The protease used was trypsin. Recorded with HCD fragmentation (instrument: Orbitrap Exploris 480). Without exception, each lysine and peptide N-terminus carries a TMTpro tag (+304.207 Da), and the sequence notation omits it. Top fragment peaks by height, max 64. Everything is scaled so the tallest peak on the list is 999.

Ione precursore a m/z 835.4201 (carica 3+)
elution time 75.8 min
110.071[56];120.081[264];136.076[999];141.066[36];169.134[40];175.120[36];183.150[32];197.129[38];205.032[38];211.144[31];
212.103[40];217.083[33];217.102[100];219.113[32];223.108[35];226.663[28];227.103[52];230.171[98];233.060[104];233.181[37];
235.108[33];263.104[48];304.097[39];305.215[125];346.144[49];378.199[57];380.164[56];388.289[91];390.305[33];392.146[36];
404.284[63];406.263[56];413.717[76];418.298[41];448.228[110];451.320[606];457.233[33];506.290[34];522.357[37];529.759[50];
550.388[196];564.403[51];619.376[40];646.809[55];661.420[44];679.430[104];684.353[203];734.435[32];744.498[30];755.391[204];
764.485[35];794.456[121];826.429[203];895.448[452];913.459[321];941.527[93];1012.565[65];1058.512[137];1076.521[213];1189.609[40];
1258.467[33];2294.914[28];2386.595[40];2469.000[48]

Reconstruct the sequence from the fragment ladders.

The precursor ion (m/z 835.4201, charge 3+) has a neutral mass of 2503.238 Da.

y ladder as read from the C-terminus, with water plus a proton (19.018) as the base:
y1 451.320: +432.302 = K(+304.21)
y2 550.388: +99.068 = V
y3 679.430: +129.042 = E
y4 794.456: +115.026 = D
y5 941.527: +147.071 = F
y6 1012.565: +71.038 = A
Remaining mass between the last y ion and MH+: 1491.68 = an unread stretch

From a start of one proton (1.007), the b ions read from the N-terminal end:
b1 406.263: +405.256 = T with the terminal +304.21
b3 684.353: +278.090 = tentatively D + Y, or F + M, or M + M(+15.99), order unknown
b4 755.391: +71.038 = A
b5 826.429: +71.038 = A
b6 913.459: +87.030 = S
b7 1076.521: +163.062 = Y
b8 1189.609: +113.088 = L/I

b 1189.609 plus y 1012.565 differs from the neutral mass plus two protons by 303.08 = an unread stretch

Sequence with mass gaps: T{278.090}AASYL{303.08}AFDEVK. Any L could be I.

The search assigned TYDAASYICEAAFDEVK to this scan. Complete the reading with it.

278.090: YD, 278.090 by calculation
303.08: CEA, 303.089 by calculation
The whole peptide comes to 2503.244 Da, against 2503.238 measured.

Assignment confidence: almost certain, 99%
What each peak is: immonium Y at 136.076; y1 at 451.320; b6-H2O at 895.448; b6 at 913.459; immonium F at 120.081; b7 at 1076.521; b4 at 755.391; b5 at 826.429; b3 at 684.353; y2 at 550.388; b7-H2O at 1058.512; cleaved tag at 305.215; y4 at 794.456; y3 at 679.430; internal-CE at 233.060; internal-IC at 217.102; y5 at 941.527; y6 at 1012.565; internal-YIC at 380.164; b1 at 406.263; internal-ICE at 346.144; internal-FD at 263.104; y3-H2O at 661.420; b8 at 1189.609; internal-CEA at 304.097; internal-FDE at 392.146; internal-FD-CO at 235.108; internal-AF at 219.113